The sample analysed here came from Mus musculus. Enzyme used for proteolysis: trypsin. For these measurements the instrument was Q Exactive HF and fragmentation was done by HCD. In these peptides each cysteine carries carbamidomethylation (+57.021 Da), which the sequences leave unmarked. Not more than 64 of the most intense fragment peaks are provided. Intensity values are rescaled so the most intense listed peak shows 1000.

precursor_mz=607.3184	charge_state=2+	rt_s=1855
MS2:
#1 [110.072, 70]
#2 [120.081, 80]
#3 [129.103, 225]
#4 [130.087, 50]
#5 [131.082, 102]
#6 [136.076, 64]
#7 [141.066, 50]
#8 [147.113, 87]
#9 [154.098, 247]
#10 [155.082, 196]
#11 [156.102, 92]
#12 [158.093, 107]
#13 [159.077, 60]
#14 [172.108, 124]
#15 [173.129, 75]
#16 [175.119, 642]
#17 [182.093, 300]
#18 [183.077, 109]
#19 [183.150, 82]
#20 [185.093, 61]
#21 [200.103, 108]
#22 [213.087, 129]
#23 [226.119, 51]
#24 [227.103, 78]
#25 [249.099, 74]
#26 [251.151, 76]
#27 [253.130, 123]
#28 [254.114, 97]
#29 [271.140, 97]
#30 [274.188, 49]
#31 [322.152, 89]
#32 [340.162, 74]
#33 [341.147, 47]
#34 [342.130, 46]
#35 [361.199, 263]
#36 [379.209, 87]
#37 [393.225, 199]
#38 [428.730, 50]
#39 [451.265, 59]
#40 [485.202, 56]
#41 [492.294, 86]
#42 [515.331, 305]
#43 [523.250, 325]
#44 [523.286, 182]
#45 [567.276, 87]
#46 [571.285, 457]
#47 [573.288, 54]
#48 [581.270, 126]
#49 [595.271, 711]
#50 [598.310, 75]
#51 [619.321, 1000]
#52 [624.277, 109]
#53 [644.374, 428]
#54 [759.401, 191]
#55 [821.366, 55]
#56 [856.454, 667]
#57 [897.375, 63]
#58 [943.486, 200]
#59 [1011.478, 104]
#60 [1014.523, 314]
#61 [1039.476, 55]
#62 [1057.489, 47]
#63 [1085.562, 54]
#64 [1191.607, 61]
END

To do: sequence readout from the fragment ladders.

The precursor appears at m/z 607.3184 with charge 2+; its neutral mass is 1212.622 Da.

With water plus a proton (19.018) as the starting point, the y ladder from the C-terminus reads:
y1 175.119: +156.101 = R
y2 274.188: +99.069 = V
y 515.331: +241.143 = a gap that could be L/I + Q
y 644.374: +129.043 = E
y 759.401: +115.027 = D
y 856.454: +97.053 = P
y 943.486: +87.032 = S
y 1014.523: +71.037 = A
y 1085.562: +71.039 = A
From the last y ion up to MH+: 128.07 = Q

b series read N-terminus first; origin at a proton (1.007):
b2 200.103: +199.096 = a gap that could be A + Q
b3 271.140: +71.037 = A

Result: QAASPDE[241.143 Da]VR, incomplete where a mass is shown.

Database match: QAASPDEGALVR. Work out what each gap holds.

Gap 241.143 -> GAL (241.143)
The peptide's calculated mass is 1212.610 Da.

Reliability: 90%
Fragment assignments: [(856.454, "y8"), (175.119, "y1"), (644.374, "y6"), (1014.523, "y10"), (515.331, "y5"), (182.093, "b2-H2O"), (943.486, "y9"), (759.401, "y7"), (172.108, "a2"), (253.130, "b3-H2O"), (183.077, "b2-NH3"), (200.103, "b2"), (158.093, "y1-NH3"), (254.114, "b3-NH3"), (271.140, "b3"), (598.310, "precursor-H2O++"), (340.162, "b4-H2O"), (1085.562, "y11"), (428.730, "y8++"), (274.188, "y2"), (341.147, "b4-NH3"), (342.130, "internal-PDE")]